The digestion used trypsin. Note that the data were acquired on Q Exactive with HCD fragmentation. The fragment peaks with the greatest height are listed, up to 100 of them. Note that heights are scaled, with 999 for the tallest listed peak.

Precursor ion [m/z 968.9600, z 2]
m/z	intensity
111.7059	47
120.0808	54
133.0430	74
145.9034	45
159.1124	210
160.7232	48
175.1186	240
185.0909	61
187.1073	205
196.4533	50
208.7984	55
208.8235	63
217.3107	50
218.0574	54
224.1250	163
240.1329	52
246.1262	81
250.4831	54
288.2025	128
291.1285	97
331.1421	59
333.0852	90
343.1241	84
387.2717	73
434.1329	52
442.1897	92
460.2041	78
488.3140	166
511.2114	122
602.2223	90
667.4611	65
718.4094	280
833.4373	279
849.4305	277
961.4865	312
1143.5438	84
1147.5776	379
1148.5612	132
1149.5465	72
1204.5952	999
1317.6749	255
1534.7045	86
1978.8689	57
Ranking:
1. SVTDGC[Carbamidomethyl]IGWQDTETVLR (99%)
Chemical formula: C81H129N23O30S
Intensity explained: 68%
Cleavages seen: 12 of 16
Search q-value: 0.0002
Measured neutral mass: 1935.905 Da
Matched peaks: 175.1186: y1, 288.2025: y2, 387.2717: y3, 488.3140: y4, 718.4094: y6, 833.4373: y7, 961.4865: y8, 1147.5776: y9, 1204.5952: y10, 1317.6749: y11, 187.1073: b2, 460.2041: b5, 442.1897: b5-18, 602.2223: b6-18, 159.1124: a2, 218.0574: internal GC[Carbamidomethyl], 331.1421: internal GC[Carbamidomethyl]I, 333.0852: internal DGC[Carbamidomethyl], 434.1329: internal TDGC[Carbamidomethyl], 133.0430: immonium C(cam)